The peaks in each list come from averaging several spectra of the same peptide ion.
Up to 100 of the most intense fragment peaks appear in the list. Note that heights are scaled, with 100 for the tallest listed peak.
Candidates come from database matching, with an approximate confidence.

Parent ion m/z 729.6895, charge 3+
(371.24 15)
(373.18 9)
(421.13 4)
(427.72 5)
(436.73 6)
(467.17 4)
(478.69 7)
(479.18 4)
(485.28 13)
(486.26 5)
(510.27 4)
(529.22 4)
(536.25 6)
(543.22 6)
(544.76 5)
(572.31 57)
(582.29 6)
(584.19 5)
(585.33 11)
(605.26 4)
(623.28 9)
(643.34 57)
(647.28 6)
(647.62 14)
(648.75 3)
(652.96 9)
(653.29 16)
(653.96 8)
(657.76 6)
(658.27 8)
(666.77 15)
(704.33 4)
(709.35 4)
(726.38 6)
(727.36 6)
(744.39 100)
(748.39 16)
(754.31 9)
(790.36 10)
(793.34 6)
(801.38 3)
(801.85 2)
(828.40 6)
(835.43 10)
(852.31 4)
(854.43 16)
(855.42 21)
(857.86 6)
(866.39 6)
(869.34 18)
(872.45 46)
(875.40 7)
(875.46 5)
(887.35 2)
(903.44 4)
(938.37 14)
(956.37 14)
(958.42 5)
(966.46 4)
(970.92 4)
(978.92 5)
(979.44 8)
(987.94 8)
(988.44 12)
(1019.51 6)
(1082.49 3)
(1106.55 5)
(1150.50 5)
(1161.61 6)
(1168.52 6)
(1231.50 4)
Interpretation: VLPQFYSMDSFQTASNPVR 0.99
Modified residues: none
Elemental formula: C98H147N25O30S
Share of listed intensity explained: 67%
Order taken from the database: V1-L2, P3-F5, P17-R19
Identified fragments: 371.24 is y3, 373.18 is int PQF, 421.13 is int SMDS, 427.72 is y8-18(2+), 436.73 is y8(2+), 485.28 is y4, 486.26 is int LPQF, 510.27 is y9(2+), 536.25 is int PQFY, 544.76 is y10-18(2+), 572.31 is y5, 585.33 is b5, 623.28 is int PQFYS, 643.34 is y6, 726.38 is y7-18, 727.36 is y7-17, 744.39 is y7, 748.39 is b6, 754.31 is int PQFYSM, 793.34 is y14-17(2+), 801.85 is y14(2+), 835.43 is b7, 854.43 is y8-18, 855.42 is y8-17, 866.39 is y15-18(2+), 872.45 is y8, 966.46 is b8, 979.44 is y17-17(2+), 987.94 is y17(2+), 988.44 is y17(2+)+i, 1019.51 is y9, 1106.55 is y10, 1150.50 is b10-18, 1168.52 is b10

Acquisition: The sample was sourced from Zea mays. The fragmentation method was CID.